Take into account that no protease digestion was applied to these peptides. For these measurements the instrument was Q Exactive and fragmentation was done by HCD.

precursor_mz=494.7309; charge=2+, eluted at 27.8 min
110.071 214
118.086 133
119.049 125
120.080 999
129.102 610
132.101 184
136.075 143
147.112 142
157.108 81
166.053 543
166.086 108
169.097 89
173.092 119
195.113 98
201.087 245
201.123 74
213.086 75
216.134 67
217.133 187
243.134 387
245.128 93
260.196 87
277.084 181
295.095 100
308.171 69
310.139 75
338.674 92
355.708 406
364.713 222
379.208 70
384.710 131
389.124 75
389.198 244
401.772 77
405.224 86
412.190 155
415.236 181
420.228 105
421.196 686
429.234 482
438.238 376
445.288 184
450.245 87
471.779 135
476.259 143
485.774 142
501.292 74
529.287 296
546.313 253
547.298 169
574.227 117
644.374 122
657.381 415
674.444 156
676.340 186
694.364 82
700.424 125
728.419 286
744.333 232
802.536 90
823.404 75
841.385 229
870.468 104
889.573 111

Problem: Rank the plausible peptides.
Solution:
  FPAVHAAEM[Oxidation] (prob. 99%)

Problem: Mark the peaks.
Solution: {"120.080": "imm F", "421.196": "y8++", "166.053": "y1", "389.198": "y8-CH4SO++", "744.333": "y7", "841.385": "y8", "110.071": "imm H", "217.133": "a2", "277.084": "y2-H2O", "415.236": "b4", "547.298": "PAVHAA internal", "412.190": "y8-H2O++", "476.259": "PAVHA internal", "574.227": "y5", "295.095": "y2", "245.128": "b2", "405.224": "PAVH internal", "694.364": "b7", "823.404": "b8", "379.208": "AVHA internal", "308.171": "AVH internal"}